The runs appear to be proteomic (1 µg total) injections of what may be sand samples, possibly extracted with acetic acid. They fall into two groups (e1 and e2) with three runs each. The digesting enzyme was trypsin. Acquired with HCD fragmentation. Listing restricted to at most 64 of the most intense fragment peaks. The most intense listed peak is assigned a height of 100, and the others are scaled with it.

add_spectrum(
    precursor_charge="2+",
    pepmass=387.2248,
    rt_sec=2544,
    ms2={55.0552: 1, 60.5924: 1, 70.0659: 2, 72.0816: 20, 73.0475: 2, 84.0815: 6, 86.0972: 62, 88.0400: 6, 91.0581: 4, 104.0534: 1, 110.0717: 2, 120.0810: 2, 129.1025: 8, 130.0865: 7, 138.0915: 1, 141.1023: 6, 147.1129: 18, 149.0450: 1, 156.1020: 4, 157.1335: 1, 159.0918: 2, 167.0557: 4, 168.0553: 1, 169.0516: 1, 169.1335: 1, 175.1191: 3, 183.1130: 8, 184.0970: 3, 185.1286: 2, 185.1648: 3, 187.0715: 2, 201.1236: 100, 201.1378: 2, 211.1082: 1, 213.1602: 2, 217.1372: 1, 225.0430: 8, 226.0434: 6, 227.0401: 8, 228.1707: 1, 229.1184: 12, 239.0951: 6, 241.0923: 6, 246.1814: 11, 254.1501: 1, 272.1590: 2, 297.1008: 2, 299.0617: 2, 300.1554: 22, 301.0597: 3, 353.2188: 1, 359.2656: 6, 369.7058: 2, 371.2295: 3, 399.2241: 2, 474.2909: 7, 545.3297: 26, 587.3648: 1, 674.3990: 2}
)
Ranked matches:
1. DLADLVK	confident
PTMs: none
Formula: C34H60N8O12
Theoretical neutral mass: 772.4331 Da
Intensity explained: 76%
Bond coverage: 5 of 6
Observed mass: 772.435 Da
Assignments:
201.1236 → a2+
86.0972 → immonium L/I
545.3297 → y5+
300.1554 → b3+
72.0816 → immonium V
147.1129 → y1+
229.1184 → b2+
246.1814 → y2+
129.1025 → y1-H2O+
130.0865 → y1-NH3+
474.2909 → y4+
88.0400 → a1+
84.0815 → immonium K-NH3
359.2656 → y3+
185.1648 → int(LV-CO)
272.1590 → a3+
399.2241 → int(ADLV)
213.1602 → int(LV)
187.0715 → int(AD)
185.1286 → int(LA)
157.1335 → int(LA-CO)
228.1707 → y2-H2O+
211.1082 → b2-H2O+